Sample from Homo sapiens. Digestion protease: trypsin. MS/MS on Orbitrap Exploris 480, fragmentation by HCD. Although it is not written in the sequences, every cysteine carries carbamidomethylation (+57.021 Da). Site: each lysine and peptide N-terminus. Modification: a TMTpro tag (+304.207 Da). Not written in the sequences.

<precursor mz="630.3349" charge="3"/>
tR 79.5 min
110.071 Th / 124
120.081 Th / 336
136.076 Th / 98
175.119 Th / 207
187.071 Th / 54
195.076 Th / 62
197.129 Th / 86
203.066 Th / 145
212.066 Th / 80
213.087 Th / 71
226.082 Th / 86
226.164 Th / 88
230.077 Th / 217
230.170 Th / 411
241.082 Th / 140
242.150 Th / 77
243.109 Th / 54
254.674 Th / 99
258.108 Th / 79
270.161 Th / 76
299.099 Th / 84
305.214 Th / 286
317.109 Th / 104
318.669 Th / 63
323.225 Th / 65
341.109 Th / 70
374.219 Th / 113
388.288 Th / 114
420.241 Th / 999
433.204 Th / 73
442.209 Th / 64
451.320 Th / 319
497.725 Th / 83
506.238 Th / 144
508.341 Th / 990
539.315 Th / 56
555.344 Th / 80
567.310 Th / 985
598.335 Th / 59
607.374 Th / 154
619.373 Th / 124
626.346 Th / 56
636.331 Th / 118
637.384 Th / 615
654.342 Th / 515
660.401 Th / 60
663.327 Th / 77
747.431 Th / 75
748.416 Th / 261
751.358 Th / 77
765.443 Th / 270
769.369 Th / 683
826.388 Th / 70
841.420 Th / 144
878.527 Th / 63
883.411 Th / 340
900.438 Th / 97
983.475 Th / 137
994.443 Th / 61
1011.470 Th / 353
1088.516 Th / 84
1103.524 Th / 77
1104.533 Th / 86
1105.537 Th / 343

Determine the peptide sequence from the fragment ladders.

The precursor ion (m/z 630.3349, charge 3+) has a neutral mass of 1887.983 Da.

The y series is read from the C-terminus and starts from water plus a proton (19.018):
y1 451.320: +432.302 = K(+304.21)
y2 508.341: +57.021 = G
y3 637.384: +129.043 = E
y4 765.443: +128.059 = Q
y5 878.527: +113.084 = L/I
Intact peptide (MH+) less the final y ion: 1010.46 = a stretch of undetermined residues

b series, N-terminal residue first, counted from a proton (1.007):
b1 420.241: +419.234 = tentatively D, after taking off the terminal +304.21
b2 567.310: +147.069 = F
b3 654.342: +87.032 = S
b4 769.369: +115.027 = D
b5 883.411: +114.042 = N
b6 1011.470: +128.059 = Q

Together the steps give {419.234}FSDNQLQEGK, with each open stretch written as its mass. L is written for L/I.

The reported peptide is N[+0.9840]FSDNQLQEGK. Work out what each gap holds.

- [+304.2071]-N[+0.9840]: calculated 419.234, observed 419.234
Whole peptide: calculated 1887.982 Da, measured 1887.983.

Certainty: 0.99
Fragment ions: 120.081 imm. F | 187.071 EG internal | 203.066 SD internal | 226.164 y(1)++ | 230.077 DN internal | 242.150 QL internal | 243.109 NQ internal | 254.674 y(2)++ | 258.108 QE internal | 299.099 SDN-H2O internal | 305.214 tag ion | 317.109 SDN internal | 374.219 y(4)-H2O++ | 420.241 b(1) | 451.320 y(1) | 508.341 y(2) | 539.315 a(2) | 567.310 b(2) | 619.373 y(3)-H2O | 626.346 a(3) | 636.331 b(3)-H2O | 637.384 y(3) | 654.342 b(3) | 747.431 y(4)-H2O | 748.416 y(4)-NH3 | 751.358 b(4)-H2O | 765.443 y(4) | 769.369 b(4) | 878.527 y(5) | 883.411 b(5) | 983.475 a(6) | 994.443 b(6)-NH3 | 1011.470 b(6)